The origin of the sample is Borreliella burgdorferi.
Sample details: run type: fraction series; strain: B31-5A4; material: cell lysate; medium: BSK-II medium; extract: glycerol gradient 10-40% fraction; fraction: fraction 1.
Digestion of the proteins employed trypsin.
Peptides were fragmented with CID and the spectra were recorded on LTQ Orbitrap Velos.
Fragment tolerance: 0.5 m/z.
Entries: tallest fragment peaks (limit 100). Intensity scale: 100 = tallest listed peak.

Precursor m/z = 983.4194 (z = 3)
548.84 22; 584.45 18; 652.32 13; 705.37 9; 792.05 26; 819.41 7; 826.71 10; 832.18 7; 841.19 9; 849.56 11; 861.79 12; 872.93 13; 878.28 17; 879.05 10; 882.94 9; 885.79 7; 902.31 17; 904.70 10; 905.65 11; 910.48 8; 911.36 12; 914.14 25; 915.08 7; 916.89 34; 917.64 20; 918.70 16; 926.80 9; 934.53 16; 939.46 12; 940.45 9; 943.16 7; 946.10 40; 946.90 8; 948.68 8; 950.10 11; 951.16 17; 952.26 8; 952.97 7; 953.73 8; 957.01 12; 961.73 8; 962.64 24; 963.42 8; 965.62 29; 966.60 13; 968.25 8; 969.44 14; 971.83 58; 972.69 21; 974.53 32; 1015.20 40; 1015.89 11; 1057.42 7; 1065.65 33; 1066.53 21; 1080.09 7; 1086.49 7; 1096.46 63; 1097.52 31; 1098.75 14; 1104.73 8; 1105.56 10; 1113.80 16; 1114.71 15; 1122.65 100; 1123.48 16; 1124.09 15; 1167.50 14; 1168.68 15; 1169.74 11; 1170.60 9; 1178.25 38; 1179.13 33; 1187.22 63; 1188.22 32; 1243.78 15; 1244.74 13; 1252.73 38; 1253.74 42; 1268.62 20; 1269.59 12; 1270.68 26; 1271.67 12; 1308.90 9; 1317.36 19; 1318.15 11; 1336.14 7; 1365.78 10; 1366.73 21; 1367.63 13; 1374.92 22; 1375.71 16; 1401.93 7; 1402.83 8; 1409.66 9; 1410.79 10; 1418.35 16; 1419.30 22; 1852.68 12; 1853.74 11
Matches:
- ISDEMENTSDEDSKVTAPMTDKDMMK [99%]
Elemental formula: C117H194N30O50S4
Error: -2.7 ppm
Explained intensity: 48%
Cleavages seen: 18 of 25
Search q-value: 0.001
Measured neutral mass: 2947.236 Da
Annotation: y20²⁺ = 1122.65, y9 = 1096.46, y21²⁺ = 1187.22, y17²⁺ = 971.83, y18²⁺ = 1015.20, y25³⁺ = 946.10, y22²⁺ = 1252.73, y21-H2O²⁺ = 1178.25, y24³⁺ = 916.89, y19²⁺ = 1065.65, y9+i = 1097.52, y14²⁺ or y21³⁺ = 792.05, b23²⁺ = 1270.68, y16²⁺ = 914.14, y24²⁺ = 1374.92, y9²⁺ = 548.84, y11 = 1268.62, y23²⁺ = 1317.36, y10²⁺ = 584.45, b8-H2O = 902.31, y25²⁺ = 1418.35, y10 = 1167.50, y5 = 652.32, y11+i = 1269.59, b17 = 1852.68, b17+i = 1853.74, y15²⁺ = 849.56, b17²⁺ = 926.80, b6 = 705.37, b25²⁺ = 1401.93, b7 = 819.41, b24²⁺ = 1336.14